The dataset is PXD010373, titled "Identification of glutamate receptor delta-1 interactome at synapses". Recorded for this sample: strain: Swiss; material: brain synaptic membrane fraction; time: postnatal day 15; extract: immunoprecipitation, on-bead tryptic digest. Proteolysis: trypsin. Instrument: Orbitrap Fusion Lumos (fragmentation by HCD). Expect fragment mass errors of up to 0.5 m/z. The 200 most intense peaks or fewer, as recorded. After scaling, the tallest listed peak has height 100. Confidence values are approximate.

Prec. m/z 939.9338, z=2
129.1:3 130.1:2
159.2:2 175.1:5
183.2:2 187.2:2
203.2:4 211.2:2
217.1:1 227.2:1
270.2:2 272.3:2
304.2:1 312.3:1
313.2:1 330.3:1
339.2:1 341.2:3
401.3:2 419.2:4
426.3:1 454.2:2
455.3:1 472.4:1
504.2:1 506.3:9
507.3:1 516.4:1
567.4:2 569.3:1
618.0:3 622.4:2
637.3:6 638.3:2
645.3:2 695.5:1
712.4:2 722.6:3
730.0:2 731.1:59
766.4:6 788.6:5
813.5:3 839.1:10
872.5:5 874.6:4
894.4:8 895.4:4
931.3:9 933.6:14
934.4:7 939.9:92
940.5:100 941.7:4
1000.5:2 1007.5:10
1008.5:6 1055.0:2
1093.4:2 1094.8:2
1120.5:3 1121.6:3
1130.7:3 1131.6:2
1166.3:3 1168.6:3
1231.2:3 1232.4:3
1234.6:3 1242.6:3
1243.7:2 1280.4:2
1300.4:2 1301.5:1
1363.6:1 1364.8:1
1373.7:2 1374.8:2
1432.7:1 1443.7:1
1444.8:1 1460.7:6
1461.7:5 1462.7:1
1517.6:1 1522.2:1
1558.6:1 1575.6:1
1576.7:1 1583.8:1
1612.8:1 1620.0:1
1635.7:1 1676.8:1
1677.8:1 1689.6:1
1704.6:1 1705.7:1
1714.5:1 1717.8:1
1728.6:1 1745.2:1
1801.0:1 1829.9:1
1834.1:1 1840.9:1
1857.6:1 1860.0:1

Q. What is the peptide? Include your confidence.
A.
* MATDPENIIKEMPMCR: very strong, 99%

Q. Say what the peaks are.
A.
731.1 → y12²⁺
1007.5 → y8
839.1 → y14²⁺
931.3 → precursor-H2O²⁺
506.3 → y4
894.4 → y7
766.4 → y6
1460.7 → y12
637.3 → y5
1008.5 → y8 iso1
872.5 → b8
788.6 → y13²⁺
1461.7 → y12 iso1
203.2 → b2
895.4 → y7 iso1
874.6 → y15²⁺
419.2 → b4
1234.6 → y10
1120.5 → y9
1242.6 → b11
1121.6 → y9 iso1
618.0 → y10²⁺
638.3 → y5 iso1
1243.7 → b11 iso1
1373.7 → b12
1374.8 → b12 iso1
401.3 → b4-H2O
645.3 → b6
507.3 → y4 iso1
516.4 → b5
504.2 → y8²⁺
1443.7 → y12-NH3
304.2 → b3
1444.8 → y12-NH3 iso1

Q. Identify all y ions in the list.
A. y4, y5, y6, y7, y8, y9, y10, y12, y13, y14 and y15.

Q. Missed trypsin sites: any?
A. 1 found, after K10.